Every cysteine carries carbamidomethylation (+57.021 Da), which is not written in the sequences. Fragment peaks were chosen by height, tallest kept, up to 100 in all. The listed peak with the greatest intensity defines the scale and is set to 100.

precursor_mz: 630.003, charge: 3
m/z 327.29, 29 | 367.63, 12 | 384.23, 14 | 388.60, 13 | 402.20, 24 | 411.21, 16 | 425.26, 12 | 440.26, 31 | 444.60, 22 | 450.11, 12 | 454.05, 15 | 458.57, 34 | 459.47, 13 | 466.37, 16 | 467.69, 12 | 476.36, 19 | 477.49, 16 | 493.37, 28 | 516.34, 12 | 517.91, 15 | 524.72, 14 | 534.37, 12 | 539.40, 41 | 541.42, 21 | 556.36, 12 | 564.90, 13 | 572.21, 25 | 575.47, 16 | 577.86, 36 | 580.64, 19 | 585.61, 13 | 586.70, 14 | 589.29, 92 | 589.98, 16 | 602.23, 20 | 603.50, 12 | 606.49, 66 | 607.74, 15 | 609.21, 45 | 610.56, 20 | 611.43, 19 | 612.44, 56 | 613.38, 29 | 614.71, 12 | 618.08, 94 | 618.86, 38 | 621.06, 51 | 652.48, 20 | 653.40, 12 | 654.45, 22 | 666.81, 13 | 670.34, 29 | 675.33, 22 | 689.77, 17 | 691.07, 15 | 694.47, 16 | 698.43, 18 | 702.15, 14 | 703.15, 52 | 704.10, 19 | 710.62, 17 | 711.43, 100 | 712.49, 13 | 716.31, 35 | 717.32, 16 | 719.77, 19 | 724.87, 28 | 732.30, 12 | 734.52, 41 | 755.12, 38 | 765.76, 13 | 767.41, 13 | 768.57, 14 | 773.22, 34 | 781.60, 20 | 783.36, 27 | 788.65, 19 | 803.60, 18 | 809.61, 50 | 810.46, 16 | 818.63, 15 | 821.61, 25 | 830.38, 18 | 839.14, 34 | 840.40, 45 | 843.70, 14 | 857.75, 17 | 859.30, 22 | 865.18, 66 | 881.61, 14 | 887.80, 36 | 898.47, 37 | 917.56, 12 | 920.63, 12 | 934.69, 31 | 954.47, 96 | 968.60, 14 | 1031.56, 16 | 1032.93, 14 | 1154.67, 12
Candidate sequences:
#1 K[Label:13C(6)15N(2)]DQLLQSLNEGDVIDGK[Label:13C(6)15N(2)], probability 0.99
PTMs: a heavy SILAC label on K1 and a heavy SILAC label on K17; Monoisotopic mass: 1886.9920 Da; Share of listed intensity explained: 39%; Bonds covered: 13 of 16; Species: Staphylococcus aureus; Measured neutral mass: 1886.987 Da
What each peak is: 327.29: y3; 440.26: y4; 539.40: y5; 654.45: y6; 711.43: y7; 840.40: y8; 954.47: y9; 534.37: y10^2; 1154.67: y11; 577.86: y11^2; 698.43: y13^2; 755.12: y14^2; 493.37: b4; 606.49: b5; 734.52: b6; 821.61: b7; 934.69: b8; 589.29: b10^2; 618.08: b11^2; 675.33: b12^2; 724.87: b13^2; 781.60: b14^2; 839.14: b15^2; 476.36: b4-NH3; 712.49: y7 isotope

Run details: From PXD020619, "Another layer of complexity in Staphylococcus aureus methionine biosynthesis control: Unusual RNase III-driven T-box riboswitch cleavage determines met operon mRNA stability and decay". The sample material stems from Staphylococcus aureus subsp. aureus str. Newman. Cleavage enzyme: trypsin. The fragments were produced by CID. Fragment tolerance: 0.5 m/z.